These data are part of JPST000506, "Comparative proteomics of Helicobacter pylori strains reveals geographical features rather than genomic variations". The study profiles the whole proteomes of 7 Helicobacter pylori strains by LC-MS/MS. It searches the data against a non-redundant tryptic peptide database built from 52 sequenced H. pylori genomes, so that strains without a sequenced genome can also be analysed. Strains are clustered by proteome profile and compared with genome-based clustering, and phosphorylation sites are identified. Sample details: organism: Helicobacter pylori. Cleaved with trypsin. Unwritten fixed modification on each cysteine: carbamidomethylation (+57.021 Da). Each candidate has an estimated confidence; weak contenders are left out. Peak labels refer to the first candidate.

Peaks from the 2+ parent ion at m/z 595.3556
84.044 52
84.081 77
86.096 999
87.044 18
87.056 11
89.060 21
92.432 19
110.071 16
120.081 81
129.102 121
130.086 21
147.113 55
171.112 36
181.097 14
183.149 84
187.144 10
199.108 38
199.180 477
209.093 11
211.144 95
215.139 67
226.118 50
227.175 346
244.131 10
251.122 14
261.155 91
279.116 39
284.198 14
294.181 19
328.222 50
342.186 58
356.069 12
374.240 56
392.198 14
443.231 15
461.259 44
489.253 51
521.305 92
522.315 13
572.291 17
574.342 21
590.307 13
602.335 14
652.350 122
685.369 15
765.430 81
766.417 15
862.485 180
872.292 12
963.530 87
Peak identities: 147.113 [y1], 261.155 [y2], 374.240 [y3], 521.305 [y4], 652.350 [y5], 765.430 [y6], 862.485 [y7], 963.530 [y8], 227.175 [b2], 328.222 [b3], 129.102 [y1-H2O], 130.086 [y1-NH3], 244.131 [y2-NH3], 199.180 [a2], 171.112 [int(TP-CO)], 181.097 [int(TP-H2O)], 183.149 [int(PL-CO)], 187.144 [int(LT-CO)], 199.108 [int(TP)], 211.144 [int(PL)], 215.139 [int(LT)], 251.122 [int(MF-CO)], 279.116 [int(MF)], 342.186 [int(PLM)], 392.198 [int(LMF)], 443.231 [int(TPLM)], 489.253 [int(PLMF)], 602.335 [int(PLMFL)], 84.081 [immonium K-NH3], 86.096 [immonium L/I], 87.056 [immonium N], 120.081 [immonium F]
Possible sequences:
#1 ILTPLMFLNK, probability 75%
#2 IITPLMFLNK, probability 20%
Precursor neutral mass: 1188.697 Da